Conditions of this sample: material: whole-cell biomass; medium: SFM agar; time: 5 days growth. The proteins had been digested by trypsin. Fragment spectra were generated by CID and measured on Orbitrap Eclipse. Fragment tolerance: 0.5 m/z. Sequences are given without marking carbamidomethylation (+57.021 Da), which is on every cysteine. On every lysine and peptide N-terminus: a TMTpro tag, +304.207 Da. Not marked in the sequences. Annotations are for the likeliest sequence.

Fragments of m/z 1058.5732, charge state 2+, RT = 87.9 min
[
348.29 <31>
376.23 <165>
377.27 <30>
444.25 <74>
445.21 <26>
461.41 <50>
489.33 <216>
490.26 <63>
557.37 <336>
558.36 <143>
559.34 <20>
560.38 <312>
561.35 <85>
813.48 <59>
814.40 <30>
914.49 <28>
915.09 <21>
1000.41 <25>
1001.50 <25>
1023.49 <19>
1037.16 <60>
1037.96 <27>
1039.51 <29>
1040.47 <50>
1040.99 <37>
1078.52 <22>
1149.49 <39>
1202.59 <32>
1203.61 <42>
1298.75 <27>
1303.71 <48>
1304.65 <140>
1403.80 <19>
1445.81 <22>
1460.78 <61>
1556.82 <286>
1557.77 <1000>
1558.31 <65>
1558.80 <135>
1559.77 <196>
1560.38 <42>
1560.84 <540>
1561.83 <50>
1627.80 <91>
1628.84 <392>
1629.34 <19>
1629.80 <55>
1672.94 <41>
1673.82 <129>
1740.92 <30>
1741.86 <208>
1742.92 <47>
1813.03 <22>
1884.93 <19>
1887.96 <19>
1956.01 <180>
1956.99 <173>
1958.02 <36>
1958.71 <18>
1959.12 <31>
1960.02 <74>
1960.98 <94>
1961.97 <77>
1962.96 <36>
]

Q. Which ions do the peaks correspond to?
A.
348.29: a1+
376.23: b1+
377.27: b1+ M+1
444.25: y4+
445.21: y4+ M+1
461.41: a2+
489.33: b2+
490.26: b2+ M+1
557.37: y5+
558.36: y5+ M+1
560.38: b3+
561.35: b3+ M+1
813.48: b6+
914.49: b7+
1039.51: y9+
1202.59: y10+
1303.71: y11+
1556.82: y14+
1559.77: b12+
1627.80: y15+
1672.94: b13+
1740.92: y16+
1741.86: a14+

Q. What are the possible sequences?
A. AIAPGVTYGYFDIPTAR, near certain

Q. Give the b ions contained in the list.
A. b1, b2, b3, b6, b7, b12 and b13.

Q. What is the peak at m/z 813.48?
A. The signal at m/z 813.48 is annotated b6+: the first 6 residues (AIAPGV), charge 1+.